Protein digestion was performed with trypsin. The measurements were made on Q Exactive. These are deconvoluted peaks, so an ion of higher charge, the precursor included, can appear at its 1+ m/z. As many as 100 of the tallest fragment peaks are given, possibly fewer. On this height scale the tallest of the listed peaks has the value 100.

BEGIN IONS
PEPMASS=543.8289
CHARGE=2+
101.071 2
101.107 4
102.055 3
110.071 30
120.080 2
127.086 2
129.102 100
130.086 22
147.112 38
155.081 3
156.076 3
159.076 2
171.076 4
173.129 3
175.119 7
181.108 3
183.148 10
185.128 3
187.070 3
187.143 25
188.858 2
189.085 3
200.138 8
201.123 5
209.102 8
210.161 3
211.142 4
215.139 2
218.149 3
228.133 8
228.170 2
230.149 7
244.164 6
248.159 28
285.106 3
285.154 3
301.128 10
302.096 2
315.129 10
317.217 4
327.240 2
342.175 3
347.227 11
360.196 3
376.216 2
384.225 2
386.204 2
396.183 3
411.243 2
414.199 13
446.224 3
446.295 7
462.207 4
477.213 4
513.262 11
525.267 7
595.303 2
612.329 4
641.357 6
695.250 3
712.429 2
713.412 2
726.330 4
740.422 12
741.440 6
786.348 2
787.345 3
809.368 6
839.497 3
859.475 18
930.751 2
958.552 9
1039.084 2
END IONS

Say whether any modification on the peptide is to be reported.
No reportable modification.

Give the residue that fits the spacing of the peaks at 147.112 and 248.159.
The peaks are 101.047 apart, matching threonine (T) with residue mass 101.048.

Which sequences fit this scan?
1. KVENAVVVTK [99%]

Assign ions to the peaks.
101.107  a1
102.055  imm E
129.102  y1-H2O
130.086  y1-NH3
147.112  y1
210.161  b2-H2O
211.142  b2-NH3
228.170  b2
230.149  y2-H2O
248.159  y2
285.154  internal NAV
315.129  internal ENA
347.227  y3
384.225  internal NAVV
411.243  b8-H2O^2
414.199  internal VENA
446.295  y4
525.267  b5-NH3
641.357  b6
712.429  y7-H2O
713.412  y7-NH3
740.422  b7
839.497  b8
958.552  y9

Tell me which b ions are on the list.
b2, b6, b7 and b8.

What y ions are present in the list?
y1, y2, y3, y4 and y9.